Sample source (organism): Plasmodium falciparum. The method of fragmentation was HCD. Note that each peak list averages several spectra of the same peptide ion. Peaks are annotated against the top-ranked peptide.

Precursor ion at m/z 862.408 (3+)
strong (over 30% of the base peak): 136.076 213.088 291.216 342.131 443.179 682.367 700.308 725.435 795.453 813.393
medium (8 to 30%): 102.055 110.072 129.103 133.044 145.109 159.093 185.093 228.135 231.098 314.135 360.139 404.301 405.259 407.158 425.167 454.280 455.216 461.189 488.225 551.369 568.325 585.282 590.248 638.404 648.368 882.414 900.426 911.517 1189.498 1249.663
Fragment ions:
291.216 y1
454.280 y2
568.325 y3
682.367 y4
795.453 y5
1249.663 y9
585.282 b3
700.308 b4
813.393 b5
900.426 b6
1189.498 b8
882.414 b6-H2O
185.093 int PD-CO
213.088 int PD
228.135 int IN
342.131 int PDE
455.216 int PDEI
102.055 imm. E
133.044 imm. C(cam)
136.076 imm. Y
145.109 intact tag
Call: [iTRAQ4plex]-YNYDLSC[Carbamidomethyl]EFPDEIINNYK[iTRAQ4plex]
How sure: 0.99
Other contenders: n/a
Elemental formula: C111[13C]6H169N25[15N]2O37S; Calculated monoisotopic mass: 2584.2035 Da; Cleavages seen: 11 of 17; Order not shown by the fragments: Y1-Y3, C7-E8, P10-I13